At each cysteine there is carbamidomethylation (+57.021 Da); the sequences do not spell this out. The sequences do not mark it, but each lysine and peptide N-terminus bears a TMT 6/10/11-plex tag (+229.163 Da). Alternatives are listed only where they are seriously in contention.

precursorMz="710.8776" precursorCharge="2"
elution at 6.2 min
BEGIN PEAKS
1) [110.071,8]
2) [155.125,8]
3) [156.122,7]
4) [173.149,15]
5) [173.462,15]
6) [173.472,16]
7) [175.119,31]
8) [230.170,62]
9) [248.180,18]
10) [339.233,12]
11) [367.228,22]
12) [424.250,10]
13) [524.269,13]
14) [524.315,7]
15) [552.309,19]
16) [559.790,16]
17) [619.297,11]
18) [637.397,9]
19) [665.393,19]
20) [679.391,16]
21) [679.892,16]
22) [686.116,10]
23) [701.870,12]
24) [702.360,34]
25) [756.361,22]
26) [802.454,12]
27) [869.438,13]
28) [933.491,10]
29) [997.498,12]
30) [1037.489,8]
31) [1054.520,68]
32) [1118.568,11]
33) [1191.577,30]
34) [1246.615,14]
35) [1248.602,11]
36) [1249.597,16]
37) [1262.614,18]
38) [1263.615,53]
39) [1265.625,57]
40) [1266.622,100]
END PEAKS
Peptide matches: {"HGQLHMNAQR": "90%"}
PTMs: only the fixed ones
Molecular formula: C56[13C]4H98N21[15N]O16S
Precursor error: +3.5 ppm
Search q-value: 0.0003
Source protein: UTP--glucose-1-phosphate uridylyltransferase (CTHT_0053750, G0SBJ0)
Protein's organism: Chaetomium thermophilum
Neutral mass: 1419.741 Da
Order taken from the database: none
Matched peaks: 1054.520 y9 | 230.170 intact tag | 702.360 precursor-17^2 | 175.119 y1 | 756.361 y6 | 367.228 b1 | 665.393 b4 | 552.309 b3 | 559.790 b8^2 | 524.269 b7^2 | 869.438 y7 | 802.454 b5 | 701.870 precursor-18^2 | 339.233 a1 | 997.498 y8 | 619.297 y5 | 1118.568 b8 | 424.250 b2 | 933.491 b6 | 637.397 a4 | 110.071 imm. H | 1037.489 y9-17 | 524.315 a3

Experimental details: The sample under study is from Thermochaetoides thermophila. Experimental condition: strain: CGMCC 3.17990; material: mycelium; medium: CCM medium; time: 3 days growth; temperature: 30, 50 and 55 °C mixed in one TMT set; fraction: 13. Digestion of the proteins employed trypsin. Note that the data were acquired on Q Exactive Plus with HCD fragmentation.